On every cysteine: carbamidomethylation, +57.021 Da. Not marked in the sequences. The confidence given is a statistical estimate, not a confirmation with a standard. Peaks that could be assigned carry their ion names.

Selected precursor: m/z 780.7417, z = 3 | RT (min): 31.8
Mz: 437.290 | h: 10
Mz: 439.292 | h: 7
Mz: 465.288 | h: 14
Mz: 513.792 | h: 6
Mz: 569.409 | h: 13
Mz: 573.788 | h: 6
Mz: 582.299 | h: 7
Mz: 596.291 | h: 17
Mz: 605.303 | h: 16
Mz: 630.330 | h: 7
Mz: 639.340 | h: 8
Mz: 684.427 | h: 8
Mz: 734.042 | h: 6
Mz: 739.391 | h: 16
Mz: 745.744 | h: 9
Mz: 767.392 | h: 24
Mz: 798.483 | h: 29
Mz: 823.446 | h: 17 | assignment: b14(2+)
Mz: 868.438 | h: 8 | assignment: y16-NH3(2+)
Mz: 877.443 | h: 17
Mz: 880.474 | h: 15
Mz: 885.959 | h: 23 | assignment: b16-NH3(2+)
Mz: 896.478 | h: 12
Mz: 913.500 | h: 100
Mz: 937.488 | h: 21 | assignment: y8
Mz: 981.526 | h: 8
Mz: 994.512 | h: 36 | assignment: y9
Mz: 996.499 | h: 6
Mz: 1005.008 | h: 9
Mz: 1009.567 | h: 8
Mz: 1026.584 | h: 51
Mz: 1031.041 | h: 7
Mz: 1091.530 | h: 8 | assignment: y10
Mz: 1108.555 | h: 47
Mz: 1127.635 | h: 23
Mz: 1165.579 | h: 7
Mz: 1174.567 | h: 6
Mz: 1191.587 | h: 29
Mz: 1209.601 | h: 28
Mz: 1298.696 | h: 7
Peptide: SWWKRHGVVLD[-18.0106]GEIAAVCFK (35%)

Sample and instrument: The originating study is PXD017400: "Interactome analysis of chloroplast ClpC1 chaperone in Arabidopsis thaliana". Taxon: Arabidopsis thaliana. Peptides were produced with trypsin as the protease. Data were collected on Q Exactive.